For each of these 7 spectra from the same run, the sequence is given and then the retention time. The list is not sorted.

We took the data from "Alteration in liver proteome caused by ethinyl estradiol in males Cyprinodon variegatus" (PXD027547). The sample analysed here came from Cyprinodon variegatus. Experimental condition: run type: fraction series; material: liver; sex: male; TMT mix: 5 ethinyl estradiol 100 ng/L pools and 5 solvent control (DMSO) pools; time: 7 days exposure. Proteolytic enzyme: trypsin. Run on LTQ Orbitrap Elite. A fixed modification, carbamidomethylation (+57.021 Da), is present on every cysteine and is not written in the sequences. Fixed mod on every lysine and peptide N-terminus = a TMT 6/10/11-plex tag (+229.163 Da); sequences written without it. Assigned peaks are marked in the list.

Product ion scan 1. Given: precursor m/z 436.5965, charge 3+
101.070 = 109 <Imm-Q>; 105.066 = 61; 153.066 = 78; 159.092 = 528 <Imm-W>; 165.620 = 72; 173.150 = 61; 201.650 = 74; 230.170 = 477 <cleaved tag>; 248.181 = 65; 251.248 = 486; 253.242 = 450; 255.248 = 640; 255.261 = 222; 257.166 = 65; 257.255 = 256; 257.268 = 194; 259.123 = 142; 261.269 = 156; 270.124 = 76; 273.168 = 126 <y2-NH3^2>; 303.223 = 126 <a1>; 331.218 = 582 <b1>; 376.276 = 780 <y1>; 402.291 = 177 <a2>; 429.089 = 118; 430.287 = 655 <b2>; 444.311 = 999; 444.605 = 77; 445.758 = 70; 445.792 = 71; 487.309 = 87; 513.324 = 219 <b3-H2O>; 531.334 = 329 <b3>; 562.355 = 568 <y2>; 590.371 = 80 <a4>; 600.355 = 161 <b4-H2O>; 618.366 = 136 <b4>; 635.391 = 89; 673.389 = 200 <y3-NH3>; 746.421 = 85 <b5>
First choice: TVTSQWK
Conf.: very strong, 99%
Retention time: 83.7 min

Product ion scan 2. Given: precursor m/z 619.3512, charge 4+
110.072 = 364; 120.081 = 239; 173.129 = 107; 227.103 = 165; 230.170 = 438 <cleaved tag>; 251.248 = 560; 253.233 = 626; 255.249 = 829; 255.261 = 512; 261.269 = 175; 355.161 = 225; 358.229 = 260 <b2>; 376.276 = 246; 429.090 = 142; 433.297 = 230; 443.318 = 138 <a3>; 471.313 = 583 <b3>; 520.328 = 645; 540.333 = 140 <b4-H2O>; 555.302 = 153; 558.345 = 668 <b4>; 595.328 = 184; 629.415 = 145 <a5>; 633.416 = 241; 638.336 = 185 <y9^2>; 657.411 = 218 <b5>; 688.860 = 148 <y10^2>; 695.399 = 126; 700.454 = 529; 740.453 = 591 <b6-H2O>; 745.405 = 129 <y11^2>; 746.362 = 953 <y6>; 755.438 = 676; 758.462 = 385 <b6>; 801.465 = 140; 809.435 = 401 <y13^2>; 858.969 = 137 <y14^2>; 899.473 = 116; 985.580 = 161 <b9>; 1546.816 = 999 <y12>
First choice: AGISVTVAGLTGKDPVQCSR
Conf.: very strong, 99%
Retention time: 119.1 min

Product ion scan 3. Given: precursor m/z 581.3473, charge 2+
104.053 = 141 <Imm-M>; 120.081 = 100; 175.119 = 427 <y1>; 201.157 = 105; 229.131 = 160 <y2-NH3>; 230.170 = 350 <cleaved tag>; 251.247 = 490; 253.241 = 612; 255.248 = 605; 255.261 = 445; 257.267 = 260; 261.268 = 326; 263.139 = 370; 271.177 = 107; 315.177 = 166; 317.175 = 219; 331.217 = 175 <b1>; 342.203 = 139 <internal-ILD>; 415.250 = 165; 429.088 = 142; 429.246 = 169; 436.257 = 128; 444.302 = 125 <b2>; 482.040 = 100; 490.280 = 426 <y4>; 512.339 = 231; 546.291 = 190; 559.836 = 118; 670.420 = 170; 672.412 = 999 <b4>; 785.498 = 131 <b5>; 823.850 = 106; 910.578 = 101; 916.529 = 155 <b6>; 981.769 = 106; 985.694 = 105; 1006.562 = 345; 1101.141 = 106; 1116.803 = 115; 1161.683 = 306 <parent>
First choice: TILDLMAR
Conf.: very strong, 98%
Retention time: 142.3 min

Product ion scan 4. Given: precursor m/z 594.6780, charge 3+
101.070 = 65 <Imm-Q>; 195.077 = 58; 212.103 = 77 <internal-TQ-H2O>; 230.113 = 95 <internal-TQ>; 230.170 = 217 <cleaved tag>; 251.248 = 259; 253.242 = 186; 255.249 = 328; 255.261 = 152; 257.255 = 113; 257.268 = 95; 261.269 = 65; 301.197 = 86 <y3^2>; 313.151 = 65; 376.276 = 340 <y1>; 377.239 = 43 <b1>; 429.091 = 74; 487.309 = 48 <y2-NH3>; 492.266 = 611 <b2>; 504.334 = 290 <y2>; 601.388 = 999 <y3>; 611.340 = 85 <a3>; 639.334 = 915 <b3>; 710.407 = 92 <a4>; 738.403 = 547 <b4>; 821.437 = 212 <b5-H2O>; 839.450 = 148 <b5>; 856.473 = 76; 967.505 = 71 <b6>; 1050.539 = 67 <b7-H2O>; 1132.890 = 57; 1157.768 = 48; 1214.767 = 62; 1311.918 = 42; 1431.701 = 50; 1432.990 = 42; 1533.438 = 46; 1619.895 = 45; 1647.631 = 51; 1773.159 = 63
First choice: FDFVTQTLPQK
Conf.: very strong, 99%
Retention time: 143.7 min

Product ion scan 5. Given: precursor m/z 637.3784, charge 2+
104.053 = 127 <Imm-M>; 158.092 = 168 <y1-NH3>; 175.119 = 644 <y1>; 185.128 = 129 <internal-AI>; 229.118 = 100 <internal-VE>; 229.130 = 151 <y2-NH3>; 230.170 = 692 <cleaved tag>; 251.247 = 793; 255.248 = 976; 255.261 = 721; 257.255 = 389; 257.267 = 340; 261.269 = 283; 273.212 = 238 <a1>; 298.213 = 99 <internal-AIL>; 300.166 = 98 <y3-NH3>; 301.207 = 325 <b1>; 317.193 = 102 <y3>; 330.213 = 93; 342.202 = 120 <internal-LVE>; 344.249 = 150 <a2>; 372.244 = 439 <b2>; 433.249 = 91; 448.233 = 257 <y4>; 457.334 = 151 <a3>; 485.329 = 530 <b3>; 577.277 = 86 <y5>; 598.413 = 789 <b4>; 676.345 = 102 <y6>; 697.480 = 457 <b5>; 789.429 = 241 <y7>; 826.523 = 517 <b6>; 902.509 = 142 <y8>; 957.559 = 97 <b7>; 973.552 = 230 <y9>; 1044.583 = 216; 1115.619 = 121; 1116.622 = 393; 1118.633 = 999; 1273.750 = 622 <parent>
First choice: AAILVEMAAR
Conf.: very strong, 99%
Retention time: 125.7 min

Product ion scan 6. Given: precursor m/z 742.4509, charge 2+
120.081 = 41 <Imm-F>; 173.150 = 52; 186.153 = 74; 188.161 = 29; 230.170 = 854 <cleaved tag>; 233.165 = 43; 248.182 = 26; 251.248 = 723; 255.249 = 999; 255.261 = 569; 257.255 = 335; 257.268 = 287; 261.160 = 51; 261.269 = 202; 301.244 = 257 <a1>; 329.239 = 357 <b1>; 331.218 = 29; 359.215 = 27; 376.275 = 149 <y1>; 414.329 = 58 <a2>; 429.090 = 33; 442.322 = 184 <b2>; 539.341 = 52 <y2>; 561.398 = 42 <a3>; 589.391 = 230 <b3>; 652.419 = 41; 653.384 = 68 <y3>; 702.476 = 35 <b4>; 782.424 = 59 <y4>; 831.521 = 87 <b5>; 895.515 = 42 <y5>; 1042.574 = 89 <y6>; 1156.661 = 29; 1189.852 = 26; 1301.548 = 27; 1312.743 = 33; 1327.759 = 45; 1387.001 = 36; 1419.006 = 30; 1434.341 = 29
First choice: VIFLENYK
Conf.: very strong, 99%
Retention time: 138.3 min

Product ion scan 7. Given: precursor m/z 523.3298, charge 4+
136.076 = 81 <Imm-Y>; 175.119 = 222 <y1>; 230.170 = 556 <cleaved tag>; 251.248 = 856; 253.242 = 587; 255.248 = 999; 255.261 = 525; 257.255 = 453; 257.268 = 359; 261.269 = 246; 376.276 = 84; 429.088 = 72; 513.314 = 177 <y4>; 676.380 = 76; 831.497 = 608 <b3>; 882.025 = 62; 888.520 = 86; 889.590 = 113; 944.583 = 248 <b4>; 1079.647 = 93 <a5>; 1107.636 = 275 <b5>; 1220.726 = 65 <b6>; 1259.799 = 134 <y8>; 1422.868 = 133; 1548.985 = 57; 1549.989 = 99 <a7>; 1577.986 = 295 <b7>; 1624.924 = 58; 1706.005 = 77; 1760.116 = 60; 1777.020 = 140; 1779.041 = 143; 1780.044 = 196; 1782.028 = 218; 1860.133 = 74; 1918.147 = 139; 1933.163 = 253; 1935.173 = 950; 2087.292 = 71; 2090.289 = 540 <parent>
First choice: KEDLYIKPIQR
Conf.: very strong, 99%
Retention time: 88.4 min